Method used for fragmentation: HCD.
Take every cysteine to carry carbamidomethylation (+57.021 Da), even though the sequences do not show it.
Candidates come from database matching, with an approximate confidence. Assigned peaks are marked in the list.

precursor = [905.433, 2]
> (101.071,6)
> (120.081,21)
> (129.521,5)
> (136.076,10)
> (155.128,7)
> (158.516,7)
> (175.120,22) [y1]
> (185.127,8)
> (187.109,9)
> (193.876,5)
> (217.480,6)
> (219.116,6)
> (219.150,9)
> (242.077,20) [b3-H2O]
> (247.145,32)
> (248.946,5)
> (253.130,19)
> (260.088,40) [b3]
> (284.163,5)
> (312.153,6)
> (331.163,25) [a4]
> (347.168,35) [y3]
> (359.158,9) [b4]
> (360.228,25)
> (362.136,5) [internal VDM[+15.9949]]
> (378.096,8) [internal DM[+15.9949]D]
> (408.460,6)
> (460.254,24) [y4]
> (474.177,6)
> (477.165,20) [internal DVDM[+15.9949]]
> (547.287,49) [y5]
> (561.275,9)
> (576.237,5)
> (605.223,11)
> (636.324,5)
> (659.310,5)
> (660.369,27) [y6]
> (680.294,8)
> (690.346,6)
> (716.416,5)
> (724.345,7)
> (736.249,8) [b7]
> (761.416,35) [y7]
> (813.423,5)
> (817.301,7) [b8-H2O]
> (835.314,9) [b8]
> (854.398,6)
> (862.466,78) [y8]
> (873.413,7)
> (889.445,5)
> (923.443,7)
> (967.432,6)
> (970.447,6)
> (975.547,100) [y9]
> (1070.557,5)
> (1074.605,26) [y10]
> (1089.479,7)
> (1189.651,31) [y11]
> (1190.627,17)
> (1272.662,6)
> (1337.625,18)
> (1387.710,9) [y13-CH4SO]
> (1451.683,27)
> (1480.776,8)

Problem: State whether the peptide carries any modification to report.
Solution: Yes, specifically oxidation on M6.

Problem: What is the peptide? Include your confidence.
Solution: GSDVDM[+15.9949]DVLTTLSLGDR [0.99]

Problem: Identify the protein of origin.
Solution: Collagen alpha-2(VI) chain (COL6A2, P12110), residues 977 to 993.

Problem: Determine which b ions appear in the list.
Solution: b3, b4, b7 and b8.

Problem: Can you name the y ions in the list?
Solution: y1, y3, y4, y5, y6, y7, y8, y9, y10 and y11.